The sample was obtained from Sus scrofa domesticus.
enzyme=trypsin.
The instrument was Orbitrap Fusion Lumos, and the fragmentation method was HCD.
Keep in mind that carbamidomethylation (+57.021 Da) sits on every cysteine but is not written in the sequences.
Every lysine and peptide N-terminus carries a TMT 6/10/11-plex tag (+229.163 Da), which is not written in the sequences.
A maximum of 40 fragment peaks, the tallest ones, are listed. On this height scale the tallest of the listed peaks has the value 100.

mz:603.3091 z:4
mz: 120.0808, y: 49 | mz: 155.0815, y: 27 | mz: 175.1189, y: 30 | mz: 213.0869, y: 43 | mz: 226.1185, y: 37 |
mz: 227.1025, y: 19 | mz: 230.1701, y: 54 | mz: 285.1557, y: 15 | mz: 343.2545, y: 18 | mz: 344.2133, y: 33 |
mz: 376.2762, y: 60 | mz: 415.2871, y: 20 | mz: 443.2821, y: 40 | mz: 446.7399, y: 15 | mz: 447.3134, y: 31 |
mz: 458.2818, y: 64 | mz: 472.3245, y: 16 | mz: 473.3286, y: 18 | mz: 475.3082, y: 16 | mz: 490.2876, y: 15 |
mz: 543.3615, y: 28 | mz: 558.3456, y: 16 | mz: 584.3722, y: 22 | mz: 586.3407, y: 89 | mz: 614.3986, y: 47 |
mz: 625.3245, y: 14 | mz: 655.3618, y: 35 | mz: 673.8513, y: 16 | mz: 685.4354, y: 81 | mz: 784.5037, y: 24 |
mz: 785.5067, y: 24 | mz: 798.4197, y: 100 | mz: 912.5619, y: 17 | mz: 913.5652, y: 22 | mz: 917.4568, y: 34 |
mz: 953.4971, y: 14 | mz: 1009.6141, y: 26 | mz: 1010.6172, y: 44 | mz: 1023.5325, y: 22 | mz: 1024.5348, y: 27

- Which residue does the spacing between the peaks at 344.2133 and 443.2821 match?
  With a residue mass of 99.0684, valine (V) matches the gap of 99.0688.

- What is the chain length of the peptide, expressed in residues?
  Its length is 16 residues.

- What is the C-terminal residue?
  Lysine (K)

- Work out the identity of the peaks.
  120.08: imm(F), 230.17: cleaved tag, 344.21: b1+, 376.28: y1+, 415.29: a2+, 443.28: b2+, 447.31: y2+, 584.37: y3+, 625.32: y8++, 655.36: b4+, 673.85: y9++, 917.46: b6+

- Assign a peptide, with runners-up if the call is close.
  NVPDFDFPPEFYEHAK
Reliability: 0.99
Other contenders: none found

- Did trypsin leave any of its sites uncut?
  Zero missed sites.

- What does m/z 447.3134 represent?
  That's y2+ at m/z 447.3134, in other words the last 2 residues (AK), charge 1+.